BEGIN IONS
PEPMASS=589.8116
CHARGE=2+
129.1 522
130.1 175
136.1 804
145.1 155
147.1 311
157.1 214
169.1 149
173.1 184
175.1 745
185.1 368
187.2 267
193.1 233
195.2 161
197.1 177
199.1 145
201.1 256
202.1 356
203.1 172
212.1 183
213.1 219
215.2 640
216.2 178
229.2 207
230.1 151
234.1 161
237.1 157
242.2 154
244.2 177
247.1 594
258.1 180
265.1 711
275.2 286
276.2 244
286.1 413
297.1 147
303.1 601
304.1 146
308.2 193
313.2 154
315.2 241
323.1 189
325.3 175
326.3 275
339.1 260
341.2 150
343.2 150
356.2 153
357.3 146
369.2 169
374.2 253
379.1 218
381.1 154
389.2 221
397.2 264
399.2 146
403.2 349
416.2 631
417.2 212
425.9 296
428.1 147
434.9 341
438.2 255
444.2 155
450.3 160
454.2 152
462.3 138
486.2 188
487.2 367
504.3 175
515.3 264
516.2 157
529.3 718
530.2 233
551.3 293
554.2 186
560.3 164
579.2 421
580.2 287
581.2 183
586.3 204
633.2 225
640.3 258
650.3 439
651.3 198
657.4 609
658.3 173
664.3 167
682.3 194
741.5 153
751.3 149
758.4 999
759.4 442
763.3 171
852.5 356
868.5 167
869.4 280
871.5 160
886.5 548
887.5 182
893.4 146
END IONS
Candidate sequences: unknown

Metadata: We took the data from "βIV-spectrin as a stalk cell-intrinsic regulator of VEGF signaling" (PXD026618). Sample from Mus musculus. Sample details: material: endothelial cells. The instrument was Orbitrap Fusion Lumos. Fragments were measured at unit resolution, so match them within 0.5 m/z.